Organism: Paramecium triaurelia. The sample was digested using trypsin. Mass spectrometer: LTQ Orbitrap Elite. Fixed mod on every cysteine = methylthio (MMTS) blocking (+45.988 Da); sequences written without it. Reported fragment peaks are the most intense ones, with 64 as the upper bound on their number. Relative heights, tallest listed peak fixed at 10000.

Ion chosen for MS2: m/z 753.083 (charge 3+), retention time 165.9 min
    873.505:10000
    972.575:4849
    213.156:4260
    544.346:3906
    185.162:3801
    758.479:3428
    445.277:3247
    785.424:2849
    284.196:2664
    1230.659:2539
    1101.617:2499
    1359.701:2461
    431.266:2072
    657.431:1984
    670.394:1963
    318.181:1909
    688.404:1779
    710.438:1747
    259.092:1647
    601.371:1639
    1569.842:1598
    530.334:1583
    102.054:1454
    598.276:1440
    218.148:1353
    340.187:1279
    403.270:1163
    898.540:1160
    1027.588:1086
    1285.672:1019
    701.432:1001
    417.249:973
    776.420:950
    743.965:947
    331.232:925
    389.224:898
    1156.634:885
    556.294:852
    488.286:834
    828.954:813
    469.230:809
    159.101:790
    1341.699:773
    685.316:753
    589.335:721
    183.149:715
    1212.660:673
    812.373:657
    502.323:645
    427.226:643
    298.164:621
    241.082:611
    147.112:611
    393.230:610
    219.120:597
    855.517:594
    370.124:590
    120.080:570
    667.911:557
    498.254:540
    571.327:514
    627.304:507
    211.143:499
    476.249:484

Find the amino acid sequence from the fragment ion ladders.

The precursor at m/z 753.083, charge 3+, has a neutral mass of 2256.227 Da.

y ladder as read from the C-terminus, with water plus a proton (19.018) as the base:
y1 147.112: +128.094 = K
y2 218.148: +71.036 = A
y3 331.232: +113.084 = L/I
y4 445.277: +114.045 = N
y5 544.346: +99.069 = V
y6 657.431: +113.085 = L/I
y7 758.479: +101.048 = T
y8 873.505: +115.026 = D
y9 972.575: +99.070 = V
y10 1101.617: +129.042 = E
y11 1230.659: +129.042 = E
y12 1359.701: +129.042 = E
y14 1569.842: +210.141 = a gap (could be L/I + P, in either order)
How far from the last y ion to MH+? 687.39 = a gap, not read here

b ladder, starting at 1.007 for a proton, read from the N-terminus:
b? 284.196: +283.189 = a gap, not read here
b? 431.266: +147.070 = F
b? 530.334: +99.068 = V
b? 601.371: +71.037 = A
b? 688.404: +87.033 = S
b? 898.540: +210.136 = a gap (could be L/I + P, in either order)
b? 1027.588: +129.048 = E
b? 1156.634: +129.046 = E
b? 1285.672: +129.038 = E

Result: [283.189]FVAS[210.136]EEEVDTLVNLAK, incomplete where a mass is shown. L = Leu or Ile.

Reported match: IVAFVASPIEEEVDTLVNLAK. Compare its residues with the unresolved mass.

- IVA: calculated 283.190, observed 283.189
- PI: calculated 210.137, observed 210.136
Calculated mass 2256.225 Da; observed 2256.227 Da.

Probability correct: 99%
Peaks accounted for: 873.51 y8, 972.58 y9, 544.35 y5, 185.16 a2, 758.48 y7, 445.28 y4, 785.42 y14++, 284.20 b3, 1230.66 y11, 1101.62 y10, 1359.70 y12, 431.27 b4, 657.43 y6, 670.39 b7-H2O, 318.18 internal-VAF, 688.40 b7, 259.09 internal-EE, 601.37 b6, 1569.84 y14, 530.33 b5, 102.05 imm(E), 598.28 internal-PIEEE, 218.15 y2, 340.19 internal-PIE, 403.27 a4, 898.54 b9, 1027.59 b10, 1285.67 b12, 417.25 internal-VAFV, 776.42 y14-H2O++, 331.23 y3, 1156.63 b11, 469.23 internal-PIEE, 1341.70 y12-H2O, 183.15 internal-PI-CO, 1212.66 y11-H2O, 241.08 internal-EE-H2O, 147.11 y1, 120.08 imm(F), 211.14 internal-PI